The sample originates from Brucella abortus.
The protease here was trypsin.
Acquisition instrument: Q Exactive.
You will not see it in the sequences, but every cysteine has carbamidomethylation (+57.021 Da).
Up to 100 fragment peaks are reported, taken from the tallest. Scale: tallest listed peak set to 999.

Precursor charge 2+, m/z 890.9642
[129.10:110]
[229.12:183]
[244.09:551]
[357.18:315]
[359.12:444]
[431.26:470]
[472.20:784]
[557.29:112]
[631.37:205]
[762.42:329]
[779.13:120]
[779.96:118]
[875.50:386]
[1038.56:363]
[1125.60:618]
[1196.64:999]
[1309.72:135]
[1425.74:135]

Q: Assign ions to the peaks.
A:
431.26: y4+
631.37: y6+
762.42: y7+
875.50: y8+
1038.56: y9+
1125.60: y10+
1196.64: y11+
1309.72: y12+
229.12: b2+
357.18: b3+
472.20: b4+
129.10: y1-H2O+
244.09: int DQ
359.12: int DQD

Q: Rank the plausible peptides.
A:
- LDQDIASYLMSINAVK	99%

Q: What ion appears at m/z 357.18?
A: m/z 357.18 is identified as b3+, representing the first 3 residues (LDQ), charge 1+.